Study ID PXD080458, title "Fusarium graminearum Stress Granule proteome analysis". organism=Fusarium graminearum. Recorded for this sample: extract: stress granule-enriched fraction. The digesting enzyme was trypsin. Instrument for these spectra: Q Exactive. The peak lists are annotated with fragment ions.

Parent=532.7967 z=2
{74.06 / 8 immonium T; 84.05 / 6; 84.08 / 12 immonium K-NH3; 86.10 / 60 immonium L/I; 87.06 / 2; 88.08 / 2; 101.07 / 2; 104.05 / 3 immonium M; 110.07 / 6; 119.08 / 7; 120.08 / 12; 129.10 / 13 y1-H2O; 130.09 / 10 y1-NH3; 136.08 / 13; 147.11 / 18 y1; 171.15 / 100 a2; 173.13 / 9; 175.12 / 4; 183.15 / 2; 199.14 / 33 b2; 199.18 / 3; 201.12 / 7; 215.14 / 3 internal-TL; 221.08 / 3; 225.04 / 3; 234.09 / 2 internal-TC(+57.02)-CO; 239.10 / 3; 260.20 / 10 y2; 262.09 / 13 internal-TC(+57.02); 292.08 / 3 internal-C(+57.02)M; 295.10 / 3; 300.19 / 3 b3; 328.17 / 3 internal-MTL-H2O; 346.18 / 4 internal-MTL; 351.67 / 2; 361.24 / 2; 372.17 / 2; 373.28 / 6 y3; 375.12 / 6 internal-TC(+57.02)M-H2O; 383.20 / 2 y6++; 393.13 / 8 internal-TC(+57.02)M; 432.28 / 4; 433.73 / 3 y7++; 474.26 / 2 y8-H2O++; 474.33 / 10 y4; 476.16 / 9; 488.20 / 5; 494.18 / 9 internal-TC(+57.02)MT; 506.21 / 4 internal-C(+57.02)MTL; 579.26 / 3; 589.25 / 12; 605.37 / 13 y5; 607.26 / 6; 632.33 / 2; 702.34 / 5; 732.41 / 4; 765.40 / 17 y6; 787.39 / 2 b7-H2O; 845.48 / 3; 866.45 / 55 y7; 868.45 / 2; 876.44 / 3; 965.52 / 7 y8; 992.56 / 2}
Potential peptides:
1. VVTC(+57.02)MTLLK (prob. 99%)
Mods: carbamidomethylation on C4
Elemental formula: C46H85N11O13S2
Calculated monoisotopic mass: 1063.5770 Da
Matched intensity: 74%
Bond coverage: 8 of 8
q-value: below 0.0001
Order not shown by the fragments: none
Probably co-isolated: LSGGTANFIYHATLK, charge 3, m/z 531.62; its peaks: b2 = 201.12 | y3 = 361.24 | y4 = 432.28 | y6 = 732.41 | y7 = 845.48 | y8 = 992.56